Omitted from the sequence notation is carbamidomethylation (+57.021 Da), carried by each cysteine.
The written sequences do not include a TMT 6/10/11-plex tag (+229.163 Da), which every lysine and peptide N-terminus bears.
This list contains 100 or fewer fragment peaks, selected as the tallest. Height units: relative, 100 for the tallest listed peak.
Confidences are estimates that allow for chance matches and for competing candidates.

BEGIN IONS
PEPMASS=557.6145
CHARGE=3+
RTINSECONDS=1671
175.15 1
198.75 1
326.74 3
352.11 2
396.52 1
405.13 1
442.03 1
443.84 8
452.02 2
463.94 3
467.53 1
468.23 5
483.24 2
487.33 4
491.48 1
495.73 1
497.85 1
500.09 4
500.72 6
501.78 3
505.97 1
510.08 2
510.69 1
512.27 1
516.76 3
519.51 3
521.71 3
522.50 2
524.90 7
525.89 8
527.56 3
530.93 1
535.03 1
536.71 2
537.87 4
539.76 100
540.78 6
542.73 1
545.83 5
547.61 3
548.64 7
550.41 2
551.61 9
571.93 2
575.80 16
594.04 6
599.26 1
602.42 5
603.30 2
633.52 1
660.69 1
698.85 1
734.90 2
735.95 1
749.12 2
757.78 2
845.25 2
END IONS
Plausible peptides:
- THPSSSGGHQGPHR (0.80)
Peak labels: 326.74: b4²⁺; 468.23: b2; 539.76: b9²⁺; 551.61: precursor-H2O³⁺; 602.42: y12²⁺; 749.12: b13²⁺

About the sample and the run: Source species: Rattus norvegicus. Sample details: strain: Han Wistar (RjHan:WI); time: 12 weeks on diet; diet: CDAA and CSAA animals mixed in one TMT plex. Proteolysis was carried out with trypsin. Fragment spectra were generated by CID and measured on Orbitrap Fusion Lumos. Expect fragment mass errors of up to 0.5 m/z.